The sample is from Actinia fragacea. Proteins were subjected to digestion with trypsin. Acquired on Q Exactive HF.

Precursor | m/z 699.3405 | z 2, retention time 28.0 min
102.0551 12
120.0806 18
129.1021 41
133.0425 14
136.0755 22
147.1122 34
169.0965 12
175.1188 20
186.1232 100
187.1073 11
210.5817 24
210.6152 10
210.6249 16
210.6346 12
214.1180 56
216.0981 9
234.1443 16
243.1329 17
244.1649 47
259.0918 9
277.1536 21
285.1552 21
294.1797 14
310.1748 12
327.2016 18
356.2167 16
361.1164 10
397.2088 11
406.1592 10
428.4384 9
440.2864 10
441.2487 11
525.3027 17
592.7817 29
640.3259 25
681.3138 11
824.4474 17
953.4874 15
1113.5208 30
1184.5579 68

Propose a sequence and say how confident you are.
* NVAC(cam)EAIDKYSK (99%)

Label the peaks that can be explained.
a(2) 186.1232, y(10) 1184.5579, b(2) 214.1180, y(1)-H2O 129.1021, y(1) 147.1122, y(9) 1113.5208, y(10)++ 592.7817, y(5) 640.3259, Imm-Y 136.0755, b(3) 285.1552, y(7) 824.4474, y(4) 525.3027, y(2) 234.1443, y(8) 953.4874, Imm-C(cam) 133.0425, Imm-E 102.0551, y(3) 397.2088, int(AC(cam)E) 361.1164